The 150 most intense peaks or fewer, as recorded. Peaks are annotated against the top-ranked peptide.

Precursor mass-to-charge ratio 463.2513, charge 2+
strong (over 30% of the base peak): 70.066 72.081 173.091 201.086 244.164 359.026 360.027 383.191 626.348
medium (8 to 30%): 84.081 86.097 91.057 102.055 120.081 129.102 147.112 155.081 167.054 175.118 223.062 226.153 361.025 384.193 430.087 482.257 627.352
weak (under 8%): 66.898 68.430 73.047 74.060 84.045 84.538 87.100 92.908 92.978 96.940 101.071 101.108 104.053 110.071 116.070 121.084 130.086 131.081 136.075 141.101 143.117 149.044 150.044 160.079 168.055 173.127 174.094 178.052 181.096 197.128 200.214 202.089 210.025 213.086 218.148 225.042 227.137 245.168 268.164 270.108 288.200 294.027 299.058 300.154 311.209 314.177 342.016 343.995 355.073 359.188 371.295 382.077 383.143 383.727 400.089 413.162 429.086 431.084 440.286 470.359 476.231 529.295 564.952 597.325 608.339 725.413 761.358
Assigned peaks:
70.066  P immonium
72.081  V immonium
84.045  E-H2O immonium
84.081  K-NH3 immonium
86.097  L/I immonium
87.100  L/I immonium 13C
101.108  K immonium
102.055  E immonium
129.102  y1-H2O
130.086  y1-NH3
147.112  y1
155.081  int. PG
173.091  a2
174.094  a2 13C
197.128  int. VP
201.086  b2
202.089  b2 13C
213.086  int. DP
226.153  y2-H2O
227.137  y2-NH3
244.164  y2
245.168  y2 13C
268.164  int. PGL
300.154  b3
359.188  y3
383.191  int. EVPG
384.193  int. EVPG 13C
529.295  y5
608.339  y6-H2O
626.348  y6
627.352  y6 13C
725.413  y7
Best hit: AEVPGLDPK (confidence 99%)
Mods: none | Formula: C41H68N10O14 | Calculated mass: 924.4916 Da | Error: -3.9 ppm | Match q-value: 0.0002

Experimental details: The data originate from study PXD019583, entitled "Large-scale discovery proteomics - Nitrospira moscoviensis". This one is from Nitrospira moscoviensis. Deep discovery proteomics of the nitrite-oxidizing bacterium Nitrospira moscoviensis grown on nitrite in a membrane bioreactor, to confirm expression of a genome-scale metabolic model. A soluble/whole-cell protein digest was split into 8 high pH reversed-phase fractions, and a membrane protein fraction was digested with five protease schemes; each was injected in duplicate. Sample conditions: run type: fraction series; strain: M-1; genome: NZ_CP011801.1; material: cells; medium: NOB mineral salts medium with nitrite; setting: membrane bioreactor, steady state; extract: soluble protein fraction, high pH reversed-phase fractionated; fraction: high pH fraction 2. The protease here was trypsin. MS/MS acquired on Q Exactive.